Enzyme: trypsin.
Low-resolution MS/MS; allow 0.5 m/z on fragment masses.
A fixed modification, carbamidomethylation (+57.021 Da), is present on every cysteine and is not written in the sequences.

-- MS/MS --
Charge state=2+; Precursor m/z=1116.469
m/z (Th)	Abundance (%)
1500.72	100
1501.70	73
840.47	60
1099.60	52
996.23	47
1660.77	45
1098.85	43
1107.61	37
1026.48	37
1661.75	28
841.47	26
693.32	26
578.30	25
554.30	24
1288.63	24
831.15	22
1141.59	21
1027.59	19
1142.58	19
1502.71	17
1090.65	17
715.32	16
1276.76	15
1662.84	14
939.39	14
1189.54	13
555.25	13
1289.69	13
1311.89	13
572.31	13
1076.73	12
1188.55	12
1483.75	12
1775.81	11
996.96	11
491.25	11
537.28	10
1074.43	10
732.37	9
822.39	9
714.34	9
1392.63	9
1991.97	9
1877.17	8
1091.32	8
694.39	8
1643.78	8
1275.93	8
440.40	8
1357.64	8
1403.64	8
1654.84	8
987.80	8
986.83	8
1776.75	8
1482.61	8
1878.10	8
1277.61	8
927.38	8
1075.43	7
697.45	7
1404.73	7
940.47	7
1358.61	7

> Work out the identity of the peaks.
- y4, 491.25
- y5, 578.30
- y6, 693.32
- y7, 840.47
- y9, 1026.48
- y10, 1141.59
- y11, 1288.63
- y12, 1403.64
- y13, 1500.72
- y14, 1660.77
- y14^2+, 831.15
- y15, 1775.81
- y17^2+, 996.23
- b5, 572.31
- b6, 732.37
- b12, 1392.63
- b14, 1654.84
- y7-H2O, 822.39
- y13-H2O, 1482.61
- y13-NH3, 1483.75
- y14-NH3, 1643.78
- b4-NH3, 440.40
- b5-H2O, 554.30
- b6-H2O, 714.34
- b6-NH3, 715.32
- b8-NH3, 927.38
- b9-NH3, 1074.43
- b10-H2O, 1188.55
- b10-NH3, 1189.54
- p-H2O^2+, 1107.61
- y6 iso1, 694.39
- y7 iso1, 841.47
- y9 iso1, 1027.59
- b9-NH3 iso1, 1075.43
- y10 iso1, 1142.58
- y11 iso1, 1289.69
- y12 iso1, 1404.73
- y13 iso1, 1501.70
- y14 iso1, 1661.75
- y15 iso1, 1776.75

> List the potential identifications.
{"QINTDCPDFDSVFDSTENK": "99%"}

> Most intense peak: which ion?
m/z 1500.72 is assigned as y13, that is, the last 13 residues (PDFDSVFDSTENK), charge 1+.

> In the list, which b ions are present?
b5, b6, b12 and b14.

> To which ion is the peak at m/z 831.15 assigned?
Identity of m/z 831.15: y14^2+ - the last 14 residues (CPDFDSVFDSTENK), charge 2+.